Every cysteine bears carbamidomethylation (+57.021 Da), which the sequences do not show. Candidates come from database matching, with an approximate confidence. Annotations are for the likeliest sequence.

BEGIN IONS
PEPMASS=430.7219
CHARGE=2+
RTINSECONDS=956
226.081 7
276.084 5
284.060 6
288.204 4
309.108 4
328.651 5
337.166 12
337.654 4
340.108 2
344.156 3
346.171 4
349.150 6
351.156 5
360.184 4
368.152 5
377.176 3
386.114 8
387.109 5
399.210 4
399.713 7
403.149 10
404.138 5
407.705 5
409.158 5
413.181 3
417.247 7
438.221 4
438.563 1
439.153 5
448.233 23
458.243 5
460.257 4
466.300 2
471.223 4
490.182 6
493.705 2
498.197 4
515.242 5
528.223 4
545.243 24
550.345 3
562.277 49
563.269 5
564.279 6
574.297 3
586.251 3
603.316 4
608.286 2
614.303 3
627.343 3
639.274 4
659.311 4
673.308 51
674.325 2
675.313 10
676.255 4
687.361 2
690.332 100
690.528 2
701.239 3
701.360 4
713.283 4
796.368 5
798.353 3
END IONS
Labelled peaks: 288.204 -> y_2 +IR; 448.233 -> y_3 +C; 562.277 -> y_4 +N; 690.332 -> y_5 +Q; 545.243 -> y_4-17; 673.308 -> y_5-17
Possible identities:
  GIQNCIR (confidence 98%)
Mods: only the fixed ones
Error: -4.8 ppm
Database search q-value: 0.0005
Source protein: GTP cyclohydrolase (SAMN05444388_105167, A0A1M5NY42)
Protein's organism: Flavobacterium johnsoniae
Observed mass: 859.429 Da

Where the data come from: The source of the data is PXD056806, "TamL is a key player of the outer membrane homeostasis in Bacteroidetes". Sampled organism(s): Flavobacterium johnsoniae. Conditions of this sample: medium: CYE medium. The peptides come from proteins digested with trypsin. MS instrument: timsTOF Pro.